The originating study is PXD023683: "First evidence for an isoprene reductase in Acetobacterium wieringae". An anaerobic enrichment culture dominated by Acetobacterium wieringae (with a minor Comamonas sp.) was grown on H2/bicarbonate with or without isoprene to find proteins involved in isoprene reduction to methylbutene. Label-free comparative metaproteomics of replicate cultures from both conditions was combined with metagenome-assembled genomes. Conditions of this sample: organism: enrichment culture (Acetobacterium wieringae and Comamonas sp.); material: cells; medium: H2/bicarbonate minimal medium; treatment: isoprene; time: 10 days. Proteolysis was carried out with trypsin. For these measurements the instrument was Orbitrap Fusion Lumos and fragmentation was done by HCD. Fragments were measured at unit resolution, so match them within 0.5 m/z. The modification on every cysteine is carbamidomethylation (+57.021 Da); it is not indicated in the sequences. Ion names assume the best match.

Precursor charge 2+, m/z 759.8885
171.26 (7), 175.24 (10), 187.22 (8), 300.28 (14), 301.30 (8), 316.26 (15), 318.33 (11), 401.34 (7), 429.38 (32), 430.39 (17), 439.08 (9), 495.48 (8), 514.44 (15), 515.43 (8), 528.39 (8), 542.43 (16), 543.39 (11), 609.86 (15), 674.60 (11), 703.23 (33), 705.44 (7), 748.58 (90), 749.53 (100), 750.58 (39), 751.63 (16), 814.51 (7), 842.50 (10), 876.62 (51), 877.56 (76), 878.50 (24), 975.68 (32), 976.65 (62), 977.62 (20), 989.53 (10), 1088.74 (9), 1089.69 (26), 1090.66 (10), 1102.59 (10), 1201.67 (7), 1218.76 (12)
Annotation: y3 +NGK 318.33; b4 439.08; b6 +HE 705.44; b7 +H 842.50; b8 +F 989.53; b8(2+) 495.48; b9 +L 1102.59; b10 +V 1201.67; y2-NH3 187.22; y3-H2O 300.28
ID: [Gln->pyro-Glu]-QLVDHEHFLVNGK
Assignment confidence: 98%
Monoisotopic mass: 1517.7627 Da
Precursor mass error: -0.2 ppm
Intensity explained: 11%
Bond coverage: 6 of 12
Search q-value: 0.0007